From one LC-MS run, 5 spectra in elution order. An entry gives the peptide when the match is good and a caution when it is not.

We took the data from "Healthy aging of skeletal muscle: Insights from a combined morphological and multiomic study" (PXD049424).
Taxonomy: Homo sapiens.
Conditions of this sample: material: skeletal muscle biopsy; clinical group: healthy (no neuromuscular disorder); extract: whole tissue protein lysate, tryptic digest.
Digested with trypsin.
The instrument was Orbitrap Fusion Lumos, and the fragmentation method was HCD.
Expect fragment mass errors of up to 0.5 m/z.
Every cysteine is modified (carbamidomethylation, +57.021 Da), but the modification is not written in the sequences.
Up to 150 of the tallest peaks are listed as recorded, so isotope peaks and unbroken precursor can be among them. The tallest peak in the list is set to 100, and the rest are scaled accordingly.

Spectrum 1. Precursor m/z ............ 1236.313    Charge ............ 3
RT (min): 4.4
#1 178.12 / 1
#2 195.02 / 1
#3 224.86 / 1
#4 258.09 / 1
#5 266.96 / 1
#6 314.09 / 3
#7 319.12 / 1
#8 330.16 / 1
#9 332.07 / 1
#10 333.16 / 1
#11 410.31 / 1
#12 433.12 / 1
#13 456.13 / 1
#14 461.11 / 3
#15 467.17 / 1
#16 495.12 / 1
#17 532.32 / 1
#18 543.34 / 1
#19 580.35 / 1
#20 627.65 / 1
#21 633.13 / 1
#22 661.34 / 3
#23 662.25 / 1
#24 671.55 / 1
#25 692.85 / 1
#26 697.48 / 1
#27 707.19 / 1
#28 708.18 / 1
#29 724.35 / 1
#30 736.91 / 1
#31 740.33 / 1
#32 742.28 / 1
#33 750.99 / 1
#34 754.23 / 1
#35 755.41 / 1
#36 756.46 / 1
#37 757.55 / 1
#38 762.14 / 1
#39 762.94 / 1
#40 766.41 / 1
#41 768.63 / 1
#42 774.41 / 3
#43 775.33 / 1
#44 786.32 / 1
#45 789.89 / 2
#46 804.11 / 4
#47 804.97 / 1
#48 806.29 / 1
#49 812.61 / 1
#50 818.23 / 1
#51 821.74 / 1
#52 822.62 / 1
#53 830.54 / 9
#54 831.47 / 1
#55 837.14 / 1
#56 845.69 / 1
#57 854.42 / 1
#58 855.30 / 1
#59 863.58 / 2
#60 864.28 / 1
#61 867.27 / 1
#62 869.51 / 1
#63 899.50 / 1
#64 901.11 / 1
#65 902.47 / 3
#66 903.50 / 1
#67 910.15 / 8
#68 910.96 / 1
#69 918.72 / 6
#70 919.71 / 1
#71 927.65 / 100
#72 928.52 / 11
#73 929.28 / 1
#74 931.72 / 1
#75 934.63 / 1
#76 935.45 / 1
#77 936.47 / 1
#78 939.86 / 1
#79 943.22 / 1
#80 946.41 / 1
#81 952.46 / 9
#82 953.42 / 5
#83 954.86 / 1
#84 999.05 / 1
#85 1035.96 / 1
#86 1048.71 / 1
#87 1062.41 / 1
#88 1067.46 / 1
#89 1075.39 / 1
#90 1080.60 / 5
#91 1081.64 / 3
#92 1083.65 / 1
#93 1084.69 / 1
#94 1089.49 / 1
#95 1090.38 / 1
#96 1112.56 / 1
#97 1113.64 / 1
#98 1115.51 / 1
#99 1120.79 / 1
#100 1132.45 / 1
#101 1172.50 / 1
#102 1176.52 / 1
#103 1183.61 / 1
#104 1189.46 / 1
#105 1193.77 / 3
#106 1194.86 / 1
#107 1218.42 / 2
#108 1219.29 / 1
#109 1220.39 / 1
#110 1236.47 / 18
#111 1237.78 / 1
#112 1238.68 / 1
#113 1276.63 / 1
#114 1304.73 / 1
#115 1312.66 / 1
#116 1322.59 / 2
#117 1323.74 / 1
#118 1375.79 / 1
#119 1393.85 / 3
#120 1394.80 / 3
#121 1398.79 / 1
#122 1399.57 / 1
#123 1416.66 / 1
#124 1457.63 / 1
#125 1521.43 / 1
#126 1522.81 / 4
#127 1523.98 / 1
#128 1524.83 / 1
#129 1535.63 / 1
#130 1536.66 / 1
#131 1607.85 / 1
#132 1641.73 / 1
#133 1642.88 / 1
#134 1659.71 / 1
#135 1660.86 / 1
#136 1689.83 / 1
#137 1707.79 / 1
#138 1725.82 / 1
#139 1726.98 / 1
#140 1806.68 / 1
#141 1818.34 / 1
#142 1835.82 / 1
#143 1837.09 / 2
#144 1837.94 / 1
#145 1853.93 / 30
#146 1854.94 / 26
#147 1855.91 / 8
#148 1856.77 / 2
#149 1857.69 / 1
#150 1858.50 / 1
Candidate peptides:
* SGLFVVGPESAGAHPGPACYRKGGPVTVTDANLVLGR | very weak
Annotated peaks: 1393.85 y(14)-H2O

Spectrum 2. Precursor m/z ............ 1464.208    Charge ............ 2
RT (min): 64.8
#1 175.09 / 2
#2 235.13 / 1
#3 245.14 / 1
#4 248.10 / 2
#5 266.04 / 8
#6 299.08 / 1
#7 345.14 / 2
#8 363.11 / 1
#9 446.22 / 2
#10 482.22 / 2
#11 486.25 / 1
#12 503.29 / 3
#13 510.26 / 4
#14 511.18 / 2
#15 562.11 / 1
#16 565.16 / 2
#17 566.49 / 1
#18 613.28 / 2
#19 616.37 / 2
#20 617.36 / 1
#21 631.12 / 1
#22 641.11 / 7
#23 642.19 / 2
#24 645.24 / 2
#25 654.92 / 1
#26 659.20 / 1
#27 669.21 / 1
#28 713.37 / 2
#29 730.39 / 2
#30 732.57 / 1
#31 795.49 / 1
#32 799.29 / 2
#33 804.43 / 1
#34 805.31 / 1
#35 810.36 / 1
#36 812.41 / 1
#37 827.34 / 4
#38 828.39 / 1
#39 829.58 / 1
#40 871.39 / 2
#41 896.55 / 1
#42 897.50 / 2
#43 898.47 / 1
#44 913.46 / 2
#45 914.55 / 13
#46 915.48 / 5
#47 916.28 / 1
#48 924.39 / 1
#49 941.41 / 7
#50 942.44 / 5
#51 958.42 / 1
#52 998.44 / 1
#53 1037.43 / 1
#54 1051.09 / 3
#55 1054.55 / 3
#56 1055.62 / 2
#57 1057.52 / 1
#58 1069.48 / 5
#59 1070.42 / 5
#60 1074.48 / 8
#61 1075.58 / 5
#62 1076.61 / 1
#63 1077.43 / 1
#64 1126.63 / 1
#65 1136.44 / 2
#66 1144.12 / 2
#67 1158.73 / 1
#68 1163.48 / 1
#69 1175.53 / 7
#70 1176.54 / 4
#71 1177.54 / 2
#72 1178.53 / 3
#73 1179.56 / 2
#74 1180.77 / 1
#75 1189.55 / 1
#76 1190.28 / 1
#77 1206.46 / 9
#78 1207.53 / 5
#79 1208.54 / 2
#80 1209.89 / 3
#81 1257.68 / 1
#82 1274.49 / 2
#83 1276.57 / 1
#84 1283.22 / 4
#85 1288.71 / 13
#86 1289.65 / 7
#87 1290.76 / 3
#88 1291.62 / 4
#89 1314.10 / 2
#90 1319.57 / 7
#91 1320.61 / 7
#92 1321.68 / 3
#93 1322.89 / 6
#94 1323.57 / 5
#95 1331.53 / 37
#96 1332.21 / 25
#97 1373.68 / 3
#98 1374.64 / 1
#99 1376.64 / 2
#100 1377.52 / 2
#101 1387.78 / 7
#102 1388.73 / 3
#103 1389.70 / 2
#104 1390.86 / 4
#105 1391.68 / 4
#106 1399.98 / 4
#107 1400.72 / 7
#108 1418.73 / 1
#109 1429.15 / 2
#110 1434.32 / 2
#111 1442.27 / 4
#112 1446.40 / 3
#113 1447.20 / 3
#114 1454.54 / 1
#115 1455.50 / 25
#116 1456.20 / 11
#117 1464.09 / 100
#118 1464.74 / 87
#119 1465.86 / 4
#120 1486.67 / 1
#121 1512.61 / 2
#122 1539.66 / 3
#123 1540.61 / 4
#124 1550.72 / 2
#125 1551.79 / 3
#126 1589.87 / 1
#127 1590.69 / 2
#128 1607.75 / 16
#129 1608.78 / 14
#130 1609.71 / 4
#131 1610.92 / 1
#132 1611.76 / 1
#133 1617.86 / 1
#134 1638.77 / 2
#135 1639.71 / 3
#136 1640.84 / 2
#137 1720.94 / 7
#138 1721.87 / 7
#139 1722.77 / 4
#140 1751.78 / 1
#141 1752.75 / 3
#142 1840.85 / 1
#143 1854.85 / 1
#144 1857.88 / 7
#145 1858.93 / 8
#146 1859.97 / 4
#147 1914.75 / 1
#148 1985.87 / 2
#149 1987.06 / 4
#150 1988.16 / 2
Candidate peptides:
* AGHPFMWN(+0.98)QHLGYVLTCPSNLGTGLR | weak
* AGHPFMWNQ(+0.98)HLGYVLTCPSNLGTGLR | weak
Annotated peaks (best match): 175.09 y(1), 248.10 b(3)-H2O, 266.04 b(3), 363.11 b(4), 446.22 y(4), 482.22 a(5), 486.25 y(5)-NH3, 503.29 y(5), 510.26 b(5), 511.18 b(5)+i, 613.28 a(6), 616.37 y(6), 641.11 b(6), 642.19 b(6)+i, 713.37 y(7)-NH3, 730.39 y(7), 827.34 b(7), 828.39 b(7)+i, 897.50 y(9)-NH3, 898.47 y(9)-NH3+i, 914.55 y(9), 915.48 y(9)+i, 924.39 b(8)-H2O, 1051.09 y(19)(2+), 1057.52 y(10)-NH3, 1074.48 y(10), 1075.58 y(10)+i, 1175.53 y(11), 1176.54 y(11)+i, 1189.55 b(10)-H2O, 1288.71 y(12), 1289.65 y(12)+i, 1320.61 b(11), 1321.68 b(11)+i, 1331.53 y(23)(2+), 1377.52 b(12), 1387.78 y(13), 1388.73 y(13)+i, 1399.98 y(24)(2+), 1455.50 parent-H2O(2+), 1540.61 b(13), 1550.72 y(14), 1589.87 y(15)-H2O, 1590.69 y(15)-NH3, 1607.75 y(15), 1608.78 y(15)+i, 1639.71 b(14), 1640.84 b(14)+i, 1720.94 y(16), 1721.87 y(16)+i, 1752.75 b(15), 1840.85 y(17)-NH3, 1857.88 y(17), 1858.93 y(17)+i

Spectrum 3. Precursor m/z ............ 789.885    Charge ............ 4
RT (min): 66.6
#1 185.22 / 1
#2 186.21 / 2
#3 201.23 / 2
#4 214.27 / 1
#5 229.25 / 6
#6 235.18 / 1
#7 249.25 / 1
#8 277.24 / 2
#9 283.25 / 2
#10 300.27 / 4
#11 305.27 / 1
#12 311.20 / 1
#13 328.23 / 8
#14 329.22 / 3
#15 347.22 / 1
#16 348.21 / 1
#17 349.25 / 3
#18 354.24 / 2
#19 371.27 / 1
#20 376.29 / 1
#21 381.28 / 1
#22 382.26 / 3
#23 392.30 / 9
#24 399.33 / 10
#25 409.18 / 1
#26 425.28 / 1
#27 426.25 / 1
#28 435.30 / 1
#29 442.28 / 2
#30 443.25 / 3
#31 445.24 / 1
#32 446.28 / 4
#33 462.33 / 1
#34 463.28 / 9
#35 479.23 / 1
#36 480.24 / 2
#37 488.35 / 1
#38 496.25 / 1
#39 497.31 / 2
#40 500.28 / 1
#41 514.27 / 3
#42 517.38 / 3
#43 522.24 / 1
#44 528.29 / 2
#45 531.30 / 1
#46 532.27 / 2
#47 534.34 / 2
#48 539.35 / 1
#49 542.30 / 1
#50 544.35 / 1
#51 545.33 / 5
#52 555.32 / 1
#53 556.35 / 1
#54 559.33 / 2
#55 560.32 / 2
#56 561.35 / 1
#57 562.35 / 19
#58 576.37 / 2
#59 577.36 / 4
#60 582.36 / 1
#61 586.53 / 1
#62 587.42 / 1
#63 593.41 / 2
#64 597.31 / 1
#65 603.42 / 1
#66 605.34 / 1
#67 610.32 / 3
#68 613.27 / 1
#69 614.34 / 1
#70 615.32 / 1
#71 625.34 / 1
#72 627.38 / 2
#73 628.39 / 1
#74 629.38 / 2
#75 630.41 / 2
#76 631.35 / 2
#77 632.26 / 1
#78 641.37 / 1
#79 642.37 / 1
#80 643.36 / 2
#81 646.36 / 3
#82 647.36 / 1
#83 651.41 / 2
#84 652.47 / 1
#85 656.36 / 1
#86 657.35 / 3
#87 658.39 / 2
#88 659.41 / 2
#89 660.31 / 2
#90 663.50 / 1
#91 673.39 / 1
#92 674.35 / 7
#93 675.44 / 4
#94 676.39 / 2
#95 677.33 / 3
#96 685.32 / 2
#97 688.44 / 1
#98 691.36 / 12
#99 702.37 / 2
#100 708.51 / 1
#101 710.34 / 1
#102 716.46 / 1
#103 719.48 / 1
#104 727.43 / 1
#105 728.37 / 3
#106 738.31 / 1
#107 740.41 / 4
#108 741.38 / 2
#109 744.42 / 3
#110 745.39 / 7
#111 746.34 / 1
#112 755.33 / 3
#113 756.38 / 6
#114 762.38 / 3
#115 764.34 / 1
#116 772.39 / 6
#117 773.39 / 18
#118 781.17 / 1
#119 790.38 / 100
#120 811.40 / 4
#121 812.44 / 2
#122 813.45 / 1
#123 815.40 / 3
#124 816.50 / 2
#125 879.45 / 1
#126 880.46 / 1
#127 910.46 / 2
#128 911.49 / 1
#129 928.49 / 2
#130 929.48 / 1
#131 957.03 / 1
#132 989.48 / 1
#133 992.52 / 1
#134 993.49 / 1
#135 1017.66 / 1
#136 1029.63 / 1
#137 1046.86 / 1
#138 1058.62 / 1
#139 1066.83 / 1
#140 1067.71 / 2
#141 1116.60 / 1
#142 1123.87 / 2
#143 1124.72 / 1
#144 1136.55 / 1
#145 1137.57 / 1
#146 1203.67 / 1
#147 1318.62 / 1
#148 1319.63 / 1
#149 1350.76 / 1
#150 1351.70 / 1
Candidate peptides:
* FGAFHSPALEDADFDGKPMVLVAGQYSTGK via the M+1 peak | strong
* FGAFHSPALEDADFDGKPMVLVAGQ(+0.98)YSTGK | very weak
Bonds covered: 13 of 29
Annotated peaks (best match): 186.21 y(2)-H2O, 305.27 y(3), 392.30 y(4), 532.27 a(5), 542.30 b(5)-H2O, 555.32 y(5), 560.32 b(5), 561.35 b(5)+i, 627.38 y(12)(2+), 740.41 y(7), 741.38 y(7)+i, 744.42 b(7), 811.40 y(8), 812.44 y(8)+i, 815.40 b(8), 816.50 b(8)+i, 910.46 y(9), 911.49 y(9)+i, 928.49 b(9), 929.48 b(9)+i, 957.03 y(18)(2+), 1123.87 b(21)(2+), 1350.76 y(13), 1351.70 y(13)+i

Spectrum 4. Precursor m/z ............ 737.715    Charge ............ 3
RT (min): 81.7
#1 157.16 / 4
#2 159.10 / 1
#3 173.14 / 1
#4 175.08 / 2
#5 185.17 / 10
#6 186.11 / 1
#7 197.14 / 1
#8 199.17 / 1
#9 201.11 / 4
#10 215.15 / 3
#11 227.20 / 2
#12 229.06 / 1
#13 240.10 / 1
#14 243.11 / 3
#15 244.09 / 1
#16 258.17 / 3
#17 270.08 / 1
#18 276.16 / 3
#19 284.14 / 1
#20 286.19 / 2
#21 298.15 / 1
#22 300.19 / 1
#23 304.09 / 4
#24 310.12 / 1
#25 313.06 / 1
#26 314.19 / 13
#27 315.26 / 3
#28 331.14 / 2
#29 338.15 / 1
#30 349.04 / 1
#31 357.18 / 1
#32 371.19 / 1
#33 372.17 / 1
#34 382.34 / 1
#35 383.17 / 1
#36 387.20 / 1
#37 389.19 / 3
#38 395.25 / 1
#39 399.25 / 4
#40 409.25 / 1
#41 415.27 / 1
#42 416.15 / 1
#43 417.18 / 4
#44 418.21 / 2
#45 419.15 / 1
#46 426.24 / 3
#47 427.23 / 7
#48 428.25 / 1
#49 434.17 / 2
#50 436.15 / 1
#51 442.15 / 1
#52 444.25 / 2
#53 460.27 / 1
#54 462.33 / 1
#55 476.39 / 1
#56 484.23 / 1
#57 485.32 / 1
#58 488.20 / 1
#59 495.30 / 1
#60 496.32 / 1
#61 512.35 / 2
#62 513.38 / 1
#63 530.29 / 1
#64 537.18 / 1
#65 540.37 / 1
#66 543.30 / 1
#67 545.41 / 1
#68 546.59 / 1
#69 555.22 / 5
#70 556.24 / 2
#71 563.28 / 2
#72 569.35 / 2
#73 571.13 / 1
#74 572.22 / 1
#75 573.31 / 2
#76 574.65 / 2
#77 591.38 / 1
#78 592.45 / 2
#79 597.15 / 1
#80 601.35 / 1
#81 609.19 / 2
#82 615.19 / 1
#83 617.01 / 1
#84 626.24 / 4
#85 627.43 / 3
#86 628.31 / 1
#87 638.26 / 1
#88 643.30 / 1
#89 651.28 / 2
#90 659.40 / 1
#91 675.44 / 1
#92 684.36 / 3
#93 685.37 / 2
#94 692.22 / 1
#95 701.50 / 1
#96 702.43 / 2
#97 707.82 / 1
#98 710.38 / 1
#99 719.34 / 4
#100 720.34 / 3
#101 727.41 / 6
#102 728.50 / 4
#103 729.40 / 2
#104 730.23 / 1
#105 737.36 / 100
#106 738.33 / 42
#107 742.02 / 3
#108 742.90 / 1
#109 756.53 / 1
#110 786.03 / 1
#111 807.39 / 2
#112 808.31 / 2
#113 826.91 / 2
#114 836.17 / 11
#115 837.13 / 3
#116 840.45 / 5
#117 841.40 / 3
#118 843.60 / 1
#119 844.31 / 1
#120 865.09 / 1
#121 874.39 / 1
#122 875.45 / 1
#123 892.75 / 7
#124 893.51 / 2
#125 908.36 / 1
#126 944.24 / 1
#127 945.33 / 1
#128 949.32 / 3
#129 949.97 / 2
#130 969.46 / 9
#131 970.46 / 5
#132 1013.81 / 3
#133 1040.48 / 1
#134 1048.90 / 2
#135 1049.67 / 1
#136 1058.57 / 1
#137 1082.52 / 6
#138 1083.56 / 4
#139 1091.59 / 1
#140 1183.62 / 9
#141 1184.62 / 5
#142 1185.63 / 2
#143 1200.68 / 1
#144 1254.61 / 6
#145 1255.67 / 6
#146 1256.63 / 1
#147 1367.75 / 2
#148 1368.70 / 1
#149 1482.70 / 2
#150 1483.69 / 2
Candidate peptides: not identified

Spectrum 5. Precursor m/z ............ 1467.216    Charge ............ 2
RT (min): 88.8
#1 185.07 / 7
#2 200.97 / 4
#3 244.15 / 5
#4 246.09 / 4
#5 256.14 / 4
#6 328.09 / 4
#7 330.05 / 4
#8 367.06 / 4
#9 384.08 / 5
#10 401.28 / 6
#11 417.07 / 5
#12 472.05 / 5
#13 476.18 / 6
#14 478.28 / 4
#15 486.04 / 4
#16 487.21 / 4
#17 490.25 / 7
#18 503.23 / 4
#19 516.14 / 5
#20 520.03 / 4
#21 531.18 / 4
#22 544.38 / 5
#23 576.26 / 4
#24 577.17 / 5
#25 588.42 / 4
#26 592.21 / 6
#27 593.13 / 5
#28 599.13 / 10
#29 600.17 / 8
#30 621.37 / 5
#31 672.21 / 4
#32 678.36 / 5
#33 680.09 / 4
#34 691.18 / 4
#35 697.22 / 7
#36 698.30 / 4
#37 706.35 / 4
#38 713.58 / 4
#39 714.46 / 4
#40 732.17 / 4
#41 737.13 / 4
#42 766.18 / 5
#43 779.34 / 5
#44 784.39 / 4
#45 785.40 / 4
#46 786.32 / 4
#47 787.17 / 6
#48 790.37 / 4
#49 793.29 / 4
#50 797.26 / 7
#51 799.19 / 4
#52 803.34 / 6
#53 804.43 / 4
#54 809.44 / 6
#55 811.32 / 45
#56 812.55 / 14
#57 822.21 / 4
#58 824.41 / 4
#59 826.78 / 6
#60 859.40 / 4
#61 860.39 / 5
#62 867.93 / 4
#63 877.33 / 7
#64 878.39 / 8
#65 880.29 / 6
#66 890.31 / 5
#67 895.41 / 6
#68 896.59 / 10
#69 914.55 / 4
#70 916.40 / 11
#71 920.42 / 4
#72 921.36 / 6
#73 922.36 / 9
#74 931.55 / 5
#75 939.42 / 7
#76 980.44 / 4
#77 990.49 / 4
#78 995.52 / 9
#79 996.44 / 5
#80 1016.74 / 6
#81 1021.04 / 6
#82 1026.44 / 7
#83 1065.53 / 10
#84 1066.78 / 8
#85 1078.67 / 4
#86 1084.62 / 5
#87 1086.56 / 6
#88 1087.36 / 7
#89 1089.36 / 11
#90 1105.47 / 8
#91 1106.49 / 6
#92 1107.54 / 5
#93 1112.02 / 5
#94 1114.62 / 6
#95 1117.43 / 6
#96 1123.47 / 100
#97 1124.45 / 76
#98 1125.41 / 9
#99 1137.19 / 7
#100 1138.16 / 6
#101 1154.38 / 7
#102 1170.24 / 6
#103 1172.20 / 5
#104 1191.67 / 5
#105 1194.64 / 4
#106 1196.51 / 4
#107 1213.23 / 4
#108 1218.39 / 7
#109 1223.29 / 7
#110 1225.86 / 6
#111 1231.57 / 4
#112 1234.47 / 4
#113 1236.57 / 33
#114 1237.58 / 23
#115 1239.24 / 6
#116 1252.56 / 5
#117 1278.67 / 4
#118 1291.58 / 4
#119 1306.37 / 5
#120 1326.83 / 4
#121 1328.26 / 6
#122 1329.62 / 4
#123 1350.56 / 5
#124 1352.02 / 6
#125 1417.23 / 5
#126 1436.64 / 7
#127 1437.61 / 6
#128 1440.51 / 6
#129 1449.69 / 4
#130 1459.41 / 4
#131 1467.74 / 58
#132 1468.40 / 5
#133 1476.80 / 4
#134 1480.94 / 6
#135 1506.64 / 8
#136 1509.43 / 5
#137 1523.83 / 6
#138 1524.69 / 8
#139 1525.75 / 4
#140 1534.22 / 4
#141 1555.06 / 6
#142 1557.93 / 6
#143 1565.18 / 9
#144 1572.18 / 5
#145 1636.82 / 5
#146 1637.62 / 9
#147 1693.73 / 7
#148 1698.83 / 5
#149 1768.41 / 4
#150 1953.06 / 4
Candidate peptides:
* VTTTYNQSPASFLSSILPSQPDYN(+0.98)SSK | moderate
Annotated peaks: 200.97 b(2), 599.13 y(5), 697.22 y(6)-NH3, 698.30 y(6)-NH3+i, 790.37 b(7)-H2O, 793.29 y(7)-H2O, 811.32 y(7), 877.33 b(8)-H2O, 878.39 b(8)-NH3, 895.41 b(8), 921.36 y(8)-H2O, 922.36 y(8)-NH3, 939.42 y(8), 1026.44 y(9), 1105.47 y(10)-H2O, 1123.47 y(10), 1124.45 y(10)+i, 1236.57 y(11), 1237.58 y(11)+i, 1436.64 y(13), 1437.61 y(13)+i, 1506.64 y(14)-NH3, 1523.83 y(14), 1636.82 y(15)